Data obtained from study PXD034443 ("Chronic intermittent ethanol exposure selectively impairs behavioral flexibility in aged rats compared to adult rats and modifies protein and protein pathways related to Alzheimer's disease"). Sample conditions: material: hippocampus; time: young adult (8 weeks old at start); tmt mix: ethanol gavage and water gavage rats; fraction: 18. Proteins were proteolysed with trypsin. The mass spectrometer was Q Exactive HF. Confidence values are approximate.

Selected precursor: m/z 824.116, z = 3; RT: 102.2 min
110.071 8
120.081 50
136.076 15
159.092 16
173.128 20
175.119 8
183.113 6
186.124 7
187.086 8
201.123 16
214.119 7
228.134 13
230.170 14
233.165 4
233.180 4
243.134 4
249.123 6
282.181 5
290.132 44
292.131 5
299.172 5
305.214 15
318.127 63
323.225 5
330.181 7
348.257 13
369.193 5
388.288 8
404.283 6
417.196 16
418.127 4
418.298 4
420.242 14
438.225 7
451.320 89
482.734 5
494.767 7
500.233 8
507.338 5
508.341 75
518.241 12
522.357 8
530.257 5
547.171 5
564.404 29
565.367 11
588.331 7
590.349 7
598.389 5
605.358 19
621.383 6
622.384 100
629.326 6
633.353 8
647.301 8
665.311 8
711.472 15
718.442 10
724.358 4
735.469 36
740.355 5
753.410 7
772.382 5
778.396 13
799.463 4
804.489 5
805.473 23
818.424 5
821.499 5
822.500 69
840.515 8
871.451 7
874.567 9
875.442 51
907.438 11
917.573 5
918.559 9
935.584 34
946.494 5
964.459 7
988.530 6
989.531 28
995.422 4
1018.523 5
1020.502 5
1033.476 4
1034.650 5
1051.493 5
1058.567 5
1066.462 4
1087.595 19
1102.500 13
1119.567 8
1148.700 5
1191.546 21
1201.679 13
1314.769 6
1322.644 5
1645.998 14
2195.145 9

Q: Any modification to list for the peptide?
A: Yes. The peptide carries the following: a TMTpro tag on K20.

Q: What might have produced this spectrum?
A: MWVTFLEGSSALNVLSLNGK(+304.21)
Reliability: confident

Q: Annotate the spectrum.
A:
622.384  y3
451.320  y1
508.341  y2
822.500  y5
318.127  b2
120.081  immonium F
290.132  a2
735.469  y4
935.584  y6
805.473  y5-17
1191.546  b11-18
173.128  internal-VT-28
605.358  y3-17
417.196  b3
201.123  internal-VT
159.092  immonium W
305.214  intact tag
778.396  b6
228.134  internal-LN
518.241  b4
907.438  b7
718.442  y4-17
918.559  y6-17
665.311  b5
500.233  b4-18
647.301  b5-18
186.124  internal-NV-28
964.459  b8
214.119  internal-NV
249.123  internal-TF
183.113  internal-VT-18
1051.493  b9
1034.650  y7
1148.700  y8
804.489  y5-18
917.573  y6-18
1322.644  b12
299.172  internal-ALN
243.134  internal-LE
1033.476  b9-18

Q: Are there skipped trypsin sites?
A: There are none.

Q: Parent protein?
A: Synaptojanin-1 (Synj1, Q62910), residues 938 to 957.

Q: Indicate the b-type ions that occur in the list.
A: b2, b3, b4, b5, b6, b7, b8, b9 and b12.